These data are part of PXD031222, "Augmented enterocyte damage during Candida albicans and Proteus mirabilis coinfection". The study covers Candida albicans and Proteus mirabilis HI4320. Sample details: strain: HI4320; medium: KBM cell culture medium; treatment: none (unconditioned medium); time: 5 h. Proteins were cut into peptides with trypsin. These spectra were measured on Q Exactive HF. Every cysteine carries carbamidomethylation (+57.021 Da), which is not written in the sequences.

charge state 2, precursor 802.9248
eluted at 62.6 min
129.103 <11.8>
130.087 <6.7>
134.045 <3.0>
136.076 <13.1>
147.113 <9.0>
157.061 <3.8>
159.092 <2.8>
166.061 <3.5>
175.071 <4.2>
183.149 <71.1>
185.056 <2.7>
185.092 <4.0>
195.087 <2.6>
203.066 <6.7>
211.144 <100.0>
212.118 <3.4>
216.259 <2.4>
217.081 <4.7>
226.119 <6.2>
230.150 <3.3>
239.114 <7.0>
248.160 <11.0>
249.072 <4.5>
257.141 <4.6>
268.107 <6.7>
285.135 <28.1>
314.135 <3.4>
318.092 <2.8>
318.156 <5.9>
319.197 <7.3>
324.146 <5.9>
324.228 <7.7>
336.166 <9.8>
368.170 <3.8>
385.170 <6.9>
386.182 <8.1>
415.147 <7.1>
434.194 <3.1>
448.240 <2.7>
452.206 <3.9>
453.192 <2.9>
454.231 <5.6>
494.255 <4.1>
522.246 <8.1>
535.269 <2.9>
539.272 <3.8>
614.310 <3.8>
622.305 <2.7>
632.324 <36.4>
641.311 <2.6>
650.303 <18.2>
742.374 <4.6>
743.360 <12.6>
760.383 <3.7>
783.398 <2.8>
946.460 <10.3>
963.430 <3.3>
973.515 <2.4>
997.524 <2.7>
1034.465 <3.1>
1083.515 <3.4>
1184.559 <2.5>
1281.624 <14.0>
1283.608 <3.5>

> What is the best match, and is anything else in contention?
PLIPTHWQPSEATK
Chance of being right: 0.99
Other contenders: nothing close

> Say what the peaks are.
147.113 is y1; 248.160 is y2; 319.197 is y3; 448.240 is y4; 535.269 is y5; 632.324 is y6; 760.383 is y7; 946.460 is y8; 1083.515 is y9; 1184.559 is y10; 1281.624 is y11; 641.311 is y11^2; 211.144 is b2; 324.228 is b3; 973.515 is b8; 129.103 is y1-18; 130.087 is y1-17; 230.150 is y2-18; 614.310 is y6-18; 742.374 is y7-18; 743.360 is y7-17; 183.149 is a2; 185.092 is internal PS; 217.081 is internal SE; 226.119 is internal QP; 239.114 is internal TH; 314.135 is internal PSE; 318.156 is internal PTH-18; 324.146 is internal HW; 336.166 is internal PTH; 385.170 is internal PSEA; 452.206 is internal HWQ; 522.246 is internal PTHW; 650.303 is internal PTHWQ; 159.092 is imm W